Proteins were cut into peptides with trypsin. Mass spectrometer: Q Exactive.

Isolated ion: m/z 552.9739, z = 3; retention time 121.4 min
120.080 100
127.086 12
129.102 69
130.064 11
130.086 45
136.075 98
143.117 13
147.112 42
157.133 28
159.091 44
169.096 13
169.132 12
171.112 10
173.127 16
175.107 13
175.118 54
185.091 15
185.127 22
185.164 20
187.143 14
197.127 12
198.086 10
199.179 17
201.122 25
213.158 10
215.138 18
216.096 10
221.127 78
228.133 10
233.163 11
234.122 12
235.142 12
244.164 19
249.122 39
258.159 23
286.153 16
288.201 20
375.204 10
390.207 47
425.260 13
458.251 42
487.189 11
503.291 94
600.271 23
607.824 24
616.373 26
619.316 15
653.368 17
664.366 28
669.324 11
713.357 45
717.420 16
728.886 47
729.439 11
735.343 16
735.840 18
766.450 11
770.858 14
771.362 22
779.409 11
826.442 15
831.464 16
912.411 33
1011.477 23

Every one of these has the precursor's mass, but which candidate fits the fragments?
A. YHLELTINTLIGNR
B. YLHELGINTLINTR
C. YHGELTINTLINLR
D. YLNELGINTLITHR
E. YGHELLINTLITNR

Which one? E, YGHELLINTLITNR.

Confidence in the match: firm
Peak assignments:
| m/z | ion |
|---|---|
| 136.08 | Imm-Y |
| 175.12 | y1 |
| 390.21 | y3 |
| 487.19 | b4 |
| 503.29 | y4 |
| 600.27 | b5 |
| 616.37 | y5 |
| 713.36 | b6 |
| 717.42 | y6 |
| 826.44 | b7 |
| 831.46 | y7 |